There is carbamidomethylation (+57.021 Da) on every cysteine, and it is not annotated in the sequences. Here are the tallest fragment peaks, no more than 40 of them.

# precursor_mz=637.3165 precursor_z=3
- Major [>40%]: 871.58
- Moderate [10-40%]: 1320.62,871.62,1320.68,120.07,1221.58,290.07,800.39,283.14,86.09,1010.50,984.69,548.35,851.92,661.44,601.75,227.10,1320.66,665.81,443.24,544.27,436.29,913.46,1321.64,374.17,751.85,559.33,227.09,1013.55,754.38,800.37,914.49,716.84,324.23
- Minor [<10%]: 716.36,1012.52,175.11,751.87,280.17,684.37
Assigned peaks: 800.39 -> y14++, 1320.62 -> b11, 283.14 -> a2
Call: YFSLDLTHDEVPEFVV
Certainty: uncertain, 60%
Neutral mass: 1908.928 Da

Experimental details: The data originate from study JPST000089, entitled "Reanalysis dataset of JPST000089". Species: Homo sapiens. Peptides were identified with three search engines combined by a search-engine-independent score at 1% false discovery rate. Runs appear to be repeated analyses of one cell line without experimental groups. Sample conditions: strain: TIG-120; material: dermal fibroblast cells. Peptides were produced with trypsin as the protease. Acquisition was done on TripleTOF 5600.